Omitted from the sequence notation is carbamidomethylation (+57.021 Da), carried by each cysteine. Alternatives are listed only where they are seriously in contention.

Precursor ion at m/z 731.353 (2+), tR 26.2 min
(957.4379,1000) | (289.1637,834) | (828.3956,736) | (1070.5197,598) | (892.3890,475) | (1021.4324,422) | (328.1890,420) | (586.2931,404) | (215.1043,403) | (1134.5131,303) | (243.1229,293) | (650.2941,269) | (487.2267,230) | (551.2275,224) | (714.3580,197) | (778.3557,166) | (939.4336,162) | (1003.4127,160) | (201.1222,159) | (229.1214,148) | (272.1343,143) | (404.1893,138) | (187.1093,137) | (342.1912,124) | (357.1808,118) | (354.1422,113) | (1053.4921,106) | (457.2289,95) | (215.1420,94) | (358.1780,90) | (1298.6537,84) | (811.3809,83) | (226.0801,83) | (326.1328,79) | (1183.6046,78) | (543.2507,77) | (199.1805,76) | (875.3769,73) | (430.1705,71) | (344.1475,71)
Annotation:
  957.4379 y8-CH4SO
  289.1637 y2
  828.3956 y7-CH4SO
  1070.5197 y9-CH4SO
  892.3890 y7
  1021.4324 y8
  328.1890 b3
  586.2931 y5-CH4SO
  215.1043 b2
  1134.5131 y9
  650.2941 y5
  487.2267 y4-CH4SO
  551.2275 y4
  714.3580 y6-CH4SO
  778.3557 y6
  1003.4127 y8-H2O
  201.1222 internal-DI-CO
  229.1214 internal-DI
  272.1343 y2-NH3
  404.1893 y3
  187.1093 a2
  357.1808 internal-LEN
  1183.6046 y10-CH4SO
  875.3769 y7-NH3
Best match: VDILENQVM(ox)DNR
Estimated probability: 99%
Chemical formula: C59H100N18O23S
Calculated mass: 1460.6929 Da
Explained intensity: 82%
Bond coverage: 9 of 11
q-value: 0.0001
Precursor neutral mass: 1460.691 Da
Residues whose order the peaks leave open: V1-D2, N11-R12

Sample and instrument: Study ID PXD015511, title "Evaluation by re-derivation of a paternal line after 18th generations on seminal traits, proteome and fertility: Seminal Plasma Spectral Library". Material from Oryctolagus cuniculus was analysed. The study asks whether 18 generations of selection for daily weight gain in a paternal rabbit line changed semen traits, the seminal plasma and sperm proteome, and fertility, by comparing two groups re-derived from vitrified embryos. These runs form a spectral library: a pool of seminal plasma from both groups, split into gel slices and run in data-dependent mode to support later SWATH quantification. Experimental condition: strain: paternal line R; material: seminal plasma; extract: 1D SDS-PAGE gel slices, in-gel trypsin digest. Enzyme used for proteolysis: trypsin. The measurements were made on TripleTOF 5600.